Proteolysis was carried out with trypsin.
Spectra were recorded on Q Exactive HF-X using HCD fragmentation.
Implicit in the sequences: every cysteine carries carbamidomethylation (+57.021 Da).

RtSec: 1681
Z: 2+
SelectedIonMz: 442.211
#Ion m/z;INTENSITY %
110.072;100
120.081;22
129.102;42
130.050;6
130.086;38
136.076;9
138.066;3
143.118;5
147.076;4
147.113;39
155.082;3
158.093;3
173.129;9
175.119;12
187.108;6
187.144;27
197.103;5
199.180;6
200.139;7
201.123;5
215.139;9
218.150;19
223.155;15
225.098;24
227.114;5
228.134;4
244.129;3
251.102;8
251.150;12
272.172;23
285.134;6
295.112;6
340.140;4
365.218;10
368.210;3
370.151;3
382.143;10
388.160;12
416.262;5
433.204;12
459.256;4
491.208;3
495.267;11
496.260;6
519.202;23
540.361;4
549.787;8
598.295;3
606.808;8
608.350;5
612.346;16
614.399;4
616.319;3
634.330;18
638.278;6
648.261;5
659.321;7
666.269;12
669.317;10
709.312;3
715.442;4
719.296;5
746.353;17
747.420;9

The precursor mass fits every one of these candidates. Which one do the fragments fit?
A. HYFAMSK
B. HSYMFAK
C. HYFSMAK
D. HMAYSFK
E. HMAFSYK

B (HSYMFAK). Totals of matched b and y ions: 2 for A, 10 for B, 4 for C, 3 for D and 3 for E.

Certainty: secure
Peak annotations: 110.072 -> immonium H | 129.102 -> y1-H2O | 147.113 -> y1 | 130.086 -> y1-NH3 | 225.098 -> b2 | 519.202 -> b4 | 120.081 -> immonium F | 218.150 -> y2 | 746.353 -> y6 | 666.269 -> b5 | 388.160 -> b3 | 433.204 -> parent-H2O 2+ | 382.143 -> int SYM | 365.218 -> y3 | 136.076 -> immonium Y | 251.102 -> b4-H2O 2+ | 659.321 -> y5 | 200.139 -> y2-H2O | 638.278 -> a5 | 496.260 -> y4 | 295.112 -> int YM | 648.261 -> b5-H2O | 197.103 -> a2 | 201.123 -> y2-NH3 | 719.296 -> b6-H2O | 370.151 -> b3-H2O | 491.208 -> a4